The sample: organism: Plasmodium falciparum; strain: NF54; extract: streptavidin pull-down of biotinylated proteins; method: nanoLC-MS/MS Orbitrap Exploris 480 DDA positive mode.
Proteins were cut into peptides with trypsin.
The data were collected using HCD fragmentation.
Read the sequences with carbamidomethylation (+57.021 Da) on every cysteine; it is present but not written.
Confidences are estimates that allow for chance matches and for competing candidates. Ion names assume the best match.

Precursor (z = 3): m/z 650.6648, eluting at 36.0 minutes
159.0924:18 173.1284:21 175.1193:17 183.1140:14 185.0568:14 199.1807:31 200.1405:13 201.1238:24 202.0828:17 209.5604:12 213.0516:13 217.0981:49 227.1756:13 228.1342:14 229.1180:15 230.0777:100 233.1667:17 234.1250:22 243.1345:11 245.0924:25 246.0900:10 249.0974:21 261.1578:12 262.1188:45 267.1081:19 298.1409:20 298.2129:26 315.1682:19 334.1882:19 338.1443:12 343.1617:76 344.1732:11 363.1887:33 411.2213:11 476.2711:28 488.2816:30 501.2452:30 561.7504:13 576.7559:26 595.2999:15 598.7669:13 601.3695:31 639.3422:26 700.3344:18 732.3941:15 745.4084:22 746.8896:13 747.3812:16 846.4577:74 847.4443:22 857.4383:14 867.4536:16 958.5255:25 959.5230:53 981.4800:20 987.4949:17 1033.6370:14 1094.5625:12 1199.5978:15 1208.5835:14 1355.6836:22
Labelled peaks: 262.12 b2, 363.19 y3, 476.27 y4, 639.34 y5, 245.09 b2-NH3, 234.13 a2, 1355.68 y11, 981.48 y8, 867.45 y7, 595.30 b5, 746.89 y12^2, 1094.56 y9
Top hit: FNPVHFNINDLYLSEK (firm, 99%)
Modifications: none
Calculated monoisotopic mass: 1948.9683 Da
Share of listed intensity explained: 20%
Cleavages seen: 9 of 15
Precursor neutral mass: 1948.973 Da
Residues the ladder does not order: F1-N2, P3-V4, F6-N7, D10-L11, S14-K16